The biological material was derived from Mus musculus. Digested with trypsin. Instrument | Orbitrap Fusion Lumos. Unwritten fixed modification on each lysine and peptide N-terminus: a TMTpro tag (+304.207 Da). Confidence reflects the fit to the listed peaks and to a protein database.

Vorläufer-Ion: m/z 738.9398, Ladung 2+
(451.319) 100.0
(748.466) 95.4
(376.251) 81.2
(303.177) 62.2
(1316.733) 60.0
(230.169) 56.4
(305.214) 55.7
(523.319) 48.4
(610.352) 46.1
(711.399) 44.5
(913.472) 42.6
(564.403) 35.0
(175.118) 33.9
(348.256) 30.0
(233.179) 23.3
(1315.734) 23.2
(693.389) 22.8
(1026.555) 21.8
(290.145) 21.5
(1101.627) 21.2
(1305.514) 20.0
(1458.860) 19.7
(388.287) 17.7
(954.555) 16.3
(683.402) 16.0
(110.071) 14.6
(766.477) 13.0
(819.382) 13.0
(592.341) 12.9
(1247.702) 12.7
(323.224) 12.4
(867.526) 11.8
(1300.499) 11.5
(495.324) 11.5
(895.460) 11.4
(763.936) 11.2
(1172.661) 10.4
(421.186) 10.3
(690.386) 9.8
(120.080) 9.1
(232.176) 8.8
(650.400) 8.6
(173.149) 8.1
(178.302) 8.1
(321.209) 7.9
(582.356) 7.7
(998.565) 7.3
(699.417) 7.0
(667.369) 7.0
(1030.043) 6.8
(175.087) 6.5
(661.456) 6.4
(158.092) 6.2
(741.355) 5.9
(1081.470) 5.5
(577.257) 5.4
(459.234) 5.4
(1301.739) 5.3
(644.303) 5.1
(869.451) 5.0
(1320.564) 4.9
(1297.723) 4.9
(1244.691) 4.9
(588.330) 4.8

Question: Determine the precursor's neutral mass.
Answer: Neutral mass = 2 × (m/z − 1.00728) = 1475.865 Da.

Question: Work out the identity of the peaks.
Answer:
ion	m/z
y1	451.32
y2	564.40
y3	766.48
y4	867.53
y5	954.56
y6	1101.63
b1	376.25
b2	523.32
b3	610.35
b4	711.40
b5	913.47
b6	1026.56
y3-H2O	748.47
b3-H2O	592.34
b4-H2O	693.39
b5-H2O	895.46
a1	348.26
a2	495.32
a3	582.36
a4	683.40
a6	998.57
Imm-F	120.08
cleaved tag	305.21

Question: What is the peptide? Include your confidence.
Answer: AFSTW(ox)LK
Posterior probability: 0.90

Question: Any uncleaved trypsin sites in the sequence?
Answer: None present.

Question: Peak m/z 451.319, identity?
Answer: The ion observed at m/z 451.319 is y1. It represents the last residue (K), charge 1+.

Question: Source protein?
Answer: Moesin (Msn, P26041), residues 54 to 60.